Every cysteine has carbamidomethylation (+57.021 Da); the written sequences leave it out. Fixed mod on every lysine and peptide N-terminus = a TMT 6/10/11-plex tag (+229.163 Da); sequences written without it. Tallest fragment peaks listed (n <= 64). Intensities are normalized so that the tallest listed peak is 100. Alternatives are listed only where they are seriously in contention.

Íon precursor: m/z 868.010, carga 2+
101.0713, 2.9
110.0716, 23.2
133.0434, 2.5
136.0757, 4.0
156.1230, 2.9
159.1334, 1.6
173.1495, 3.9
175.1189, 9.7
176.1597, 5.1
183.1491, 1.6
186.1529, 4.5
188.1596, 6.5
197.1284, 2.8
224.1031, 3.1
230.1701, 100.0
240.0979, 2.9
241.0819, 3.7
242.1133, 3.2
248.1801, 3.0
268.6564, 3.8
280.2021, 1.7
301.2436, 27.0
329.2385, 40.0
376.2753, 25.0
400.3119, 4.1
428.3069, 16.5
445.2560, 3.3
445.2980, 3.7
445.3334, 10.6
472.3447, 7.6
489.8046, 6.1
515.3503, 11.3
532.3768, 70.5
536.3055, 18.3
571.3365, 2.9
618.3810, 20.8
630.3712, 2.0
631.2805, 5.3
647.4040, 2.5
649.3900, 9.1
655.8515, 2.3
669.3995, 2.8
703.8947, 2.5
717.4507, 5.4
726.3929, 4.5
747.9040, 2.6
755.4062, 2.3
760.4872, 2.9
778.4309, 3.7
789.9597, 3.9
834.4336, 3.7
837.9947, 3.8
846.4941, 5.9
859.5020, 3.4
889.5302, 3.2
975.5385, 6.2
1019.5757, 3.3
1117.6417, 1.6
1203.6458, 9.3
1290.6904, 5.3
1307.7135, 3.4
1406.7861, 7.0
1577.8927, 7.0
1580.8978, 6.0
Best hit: VVW(kyn)VEEIDKR
Chance of being right: 45%
Other contenders: VVW(kyn)VEELDKR, 45%
Precursor neutral mass: 1734.005 Da
Peak identities (first sequence): tag ion (230.1701), y2 (532.3768), b1 (329.2385), a1 (301.2436), b3 (618.3810), b2 (428.3069), y2-NH3 (515.3503), y1 (175.1189), b8 (1203.6458), y9 (1406.7861), b6 (975.5385), b5 (846.4941), b4 (717.4507), y8-NH3 (1290.6904), a2 (400.3119), precursor-NH3 2+ (859.5020), y8 (1307.7135), y5 (889.5302), y4 (760.4872), y3 (647.4040), y9 2+ (703.8947), y3-NH3 (630.3712), y7 (1117.6417)

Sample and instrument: Organism(s): Mus musculus. Conditions of this sample: strain: C57BL/6 background; material: tibialis anterior muscle; health: mixed: healthy and Duchenne muscular dystrophy models; multiplexed genotypes: wild type, mdx, mdx52 (3 mice each); fraction: IEF fraction 66. Digestion was done with trypsin. Setup: Q Exactive, HCD.